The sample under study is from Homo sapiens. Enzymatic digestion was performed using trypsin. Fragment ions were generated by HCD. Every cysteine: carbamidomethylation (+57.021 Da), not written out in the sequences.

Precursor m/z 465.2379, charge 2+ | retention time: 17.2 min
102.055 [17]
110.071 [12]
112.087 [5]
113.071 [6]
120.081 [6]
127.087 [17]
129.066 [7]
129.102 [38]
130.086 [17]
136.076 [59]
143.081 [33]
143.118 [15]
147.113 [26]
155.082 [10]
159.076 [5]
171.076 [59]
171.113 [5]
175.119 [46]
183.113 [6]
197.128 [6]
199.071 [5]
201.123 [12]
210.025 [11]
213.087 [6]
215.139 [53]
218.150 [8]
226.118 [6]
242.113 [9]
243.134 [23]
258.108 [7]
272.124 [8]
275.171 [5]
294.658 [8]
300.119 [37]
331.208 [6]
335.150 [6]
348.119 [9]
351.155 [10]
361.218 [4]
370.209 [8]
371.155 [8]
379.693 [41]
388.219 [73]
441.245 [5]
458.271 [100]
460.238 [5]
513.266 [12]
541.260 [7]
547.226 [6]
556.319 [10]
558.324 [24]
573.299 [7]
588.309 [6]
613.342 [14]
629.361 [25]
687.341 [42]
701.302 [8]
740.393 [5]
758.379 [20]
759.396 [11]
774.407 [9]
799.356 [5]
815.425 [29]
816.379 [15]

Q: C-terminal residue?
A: Arginine, written R.

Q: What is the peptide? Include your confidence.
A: LENDPSVR
Probability: 0.99
Other contenders: nothing close

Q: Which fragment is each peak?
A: y1 (175.119); y3 (361.218); y4 (458.271); y5 (573.299); y6 (687.341); y7 (816.379); b2 (243.134); y4-NH3 (441.245); y7-NH3 (799.356); a2 (215.139); int DPS (300.119); imm(E) (102.055); imm(R-NH3) (112.087)